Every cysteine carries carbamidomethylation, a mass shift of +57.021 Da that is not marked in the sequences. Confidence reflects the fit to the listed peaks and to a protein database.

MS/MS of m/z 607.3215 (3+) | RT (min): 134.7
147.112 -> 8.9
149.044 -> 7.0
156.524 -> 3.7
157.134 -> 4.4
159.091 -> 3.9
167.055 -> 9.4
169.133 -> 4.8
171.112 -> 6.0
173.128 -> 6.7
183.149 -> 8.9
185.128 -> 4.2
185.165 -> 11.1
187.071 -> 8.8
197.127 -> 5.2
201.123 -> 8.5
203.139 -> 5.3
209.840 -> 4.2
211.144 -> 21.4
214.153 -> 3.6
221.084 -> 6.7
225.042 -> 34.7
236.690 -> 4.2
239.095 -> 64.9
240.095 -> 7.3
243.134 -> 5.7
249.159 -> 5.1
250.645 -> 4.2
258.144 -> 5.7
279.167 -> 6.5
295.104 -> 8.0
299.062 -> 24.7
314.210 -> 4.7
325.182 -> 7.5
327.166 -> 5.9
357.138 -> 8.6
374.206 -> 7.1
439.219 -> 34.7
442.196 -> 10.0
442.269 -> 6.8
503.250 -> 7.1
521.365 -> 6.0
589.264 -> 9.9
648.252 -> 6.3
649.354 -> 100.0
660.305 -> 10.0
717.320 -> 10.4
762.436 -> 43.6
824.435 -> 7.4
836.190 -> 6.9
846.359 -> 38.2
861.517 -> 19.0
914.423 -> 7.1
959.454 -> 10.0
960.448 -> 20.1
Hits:
* DPTQFAGEIVLPLYEK: 75%
* DPTQFAGELVLPLYEK: 25%
Leucine and isoleucine cannot be told apart here.
Neutral mass: 1818.943 Da
Fragment matches, taking the likeliest candidate: 147.112 y1; 183.149 internal LP-CO; 187.071 internal GE; 211.144 internal LP; 243.134 internal EI; 258.144 y2-H2O; 325.182 y5++; 327.166 internal PTQ; 374.206 internal PLY; 439.219 y3; 442.196 b4; 503.250 internal PLYE; 589.264 b5; 649.354 y5; 660.305 b6; 717.320 b7; 762.436 y6; 846.359 b8; 861.517 y7; 959.454 b9

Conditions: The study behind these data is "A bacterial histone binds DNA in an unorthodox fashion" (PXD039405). Recorded for this sample: organism: Bdellovibrio bacteriovorus; material: cells; extract: whole cell extract; method: Q Exactive, HCD, 120 min gradient. The protease used was trypsin. Ion dissociation was performed by HCD.